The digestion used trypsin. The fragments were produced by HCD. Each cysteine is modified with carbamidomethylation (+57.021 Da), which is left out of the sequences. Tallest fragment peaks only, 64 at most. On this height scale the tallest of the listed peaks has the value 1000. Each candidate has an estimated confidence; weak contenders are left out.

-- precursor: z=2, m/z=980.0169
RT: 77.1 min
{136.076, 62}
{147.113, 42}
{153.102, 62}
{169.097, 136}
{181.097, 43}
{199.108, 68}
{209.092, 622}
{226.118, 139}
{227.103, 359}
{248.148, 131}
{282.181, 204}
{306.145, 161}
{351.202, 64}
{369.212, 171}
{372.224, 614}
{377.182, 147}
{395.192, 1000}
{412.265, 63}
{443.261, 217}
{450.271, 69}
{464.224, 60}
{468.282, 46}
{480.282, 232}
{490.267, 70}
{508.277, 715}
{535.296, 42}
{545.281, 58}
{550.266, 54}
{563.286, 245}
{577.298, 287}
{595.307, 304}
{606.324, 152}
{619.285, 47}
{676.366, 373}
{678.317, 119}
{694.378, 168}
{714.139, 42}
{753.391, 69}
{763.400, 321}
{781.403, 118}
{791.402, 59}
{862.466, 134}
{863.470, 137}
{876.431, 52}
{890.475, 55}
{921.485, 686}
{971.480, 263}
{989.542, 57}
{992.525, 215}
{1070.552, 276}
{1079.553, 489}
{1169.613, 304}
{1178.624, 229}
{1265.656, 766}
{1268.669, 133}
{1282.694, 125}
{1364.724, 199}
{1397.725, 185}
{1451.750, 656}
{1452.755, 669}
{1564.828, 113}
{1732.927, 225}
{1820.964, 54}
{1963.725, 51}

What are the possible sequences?
[Acetyl]-PSPAISVSVSAPAFYAPQK, probability 0.99

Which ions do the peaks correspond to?
136.076 -> Imm-Y, 147.113 -> y1, 169.097 -> int PA, 199.108 -> a2, 209.092 -> b2-H2O, 226.118 -> int PQ, 227.103 -> b2, 282.181 -> int PAI, 306.145 -> b3-H2O, 369.212 -> int SPAI, 372.224 -> y3, 377.182 -> b4-H2O, 395.192 -> b4, 443.261 -> y4, 468.282 -> int PAISV, 480.282 -> a5, 490.267 -> b5-H2O, 508.277 -> b5, 550.266 -> int PAFYA, 577.298 -> b6-H2O, 595.307 -> b6, 606.324 -> y5, 676.366 -> b7-H2O, 694.378 -> b7, 753.391 -> y6, 763.400 -> b8-H2O, 781.403 -> b8, 862.466 -> b9-H2O, 863.470 -> b9-H2O M+1, 921.485 -> y8, 992.525 -> y9, 1079.553 -> y10, 1178.624 -> y11, 1265.656 -> y12, 1364.724 -> y13, 1451.750 -> y14, 1452.755 -> y14 M+1, 1564.828 -> y15, 1732.927 -> y17